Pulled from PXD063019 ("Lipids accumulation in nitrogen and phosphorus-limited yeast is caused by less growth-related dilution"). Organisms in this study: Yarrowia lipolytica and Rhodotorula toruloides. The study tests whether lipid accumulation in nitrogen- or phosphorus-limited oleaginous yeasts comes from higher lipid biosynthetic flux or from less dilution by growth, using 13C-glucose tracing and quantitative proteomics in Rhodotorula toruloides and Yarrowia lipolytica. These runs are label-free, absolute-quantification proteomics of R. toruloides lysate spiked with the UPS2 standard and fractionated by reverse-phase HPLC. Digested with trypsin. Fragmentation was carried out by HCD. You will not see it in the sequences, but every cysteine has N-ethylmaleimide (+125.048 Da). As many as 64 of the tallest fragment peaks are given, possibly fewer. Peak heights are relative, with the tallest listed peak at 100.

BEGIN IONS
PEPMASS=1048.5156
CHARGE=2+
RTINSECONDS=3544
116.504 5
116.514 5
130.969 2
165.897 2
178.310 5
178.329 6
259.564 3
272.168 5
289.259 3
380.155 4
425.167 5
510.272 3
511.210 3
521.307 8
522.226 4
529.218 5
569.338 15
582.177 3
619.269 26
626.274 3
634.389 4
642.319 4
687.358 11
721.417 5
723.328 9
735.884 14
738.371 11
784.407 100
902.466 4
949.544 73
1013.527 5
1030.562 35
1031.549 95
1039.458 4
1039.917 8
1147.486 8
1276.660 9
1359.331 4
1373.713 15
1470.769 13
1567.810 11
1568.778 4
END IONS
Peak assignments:
y2 +PR	272.168
y5 +PSL	569.338
y9	949.544
y12 +PDD	1276.660
y13 +P	1373.713
y13^2+	687.358
y14 +P	1470.769
y14^2+	735.884
y15 +P	1567.810
y15^2+	784.407
b6	529.218
b7 +P	626.274
b8 +P	723.328
b12	1147.486
b6-H2O	511.210
int. PPDD	425.167
int. PPPPDD	619.269
Proposed peptide: AGVGEDPPPPDDPPSVPSLPR (strong)
Mods: none; Molecular formula: C92H142N24O32; Share of listed intensity explained: 58%; Bonds covered: 7 of 20; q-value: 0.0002; Measured neutral mass: 2095.017 Da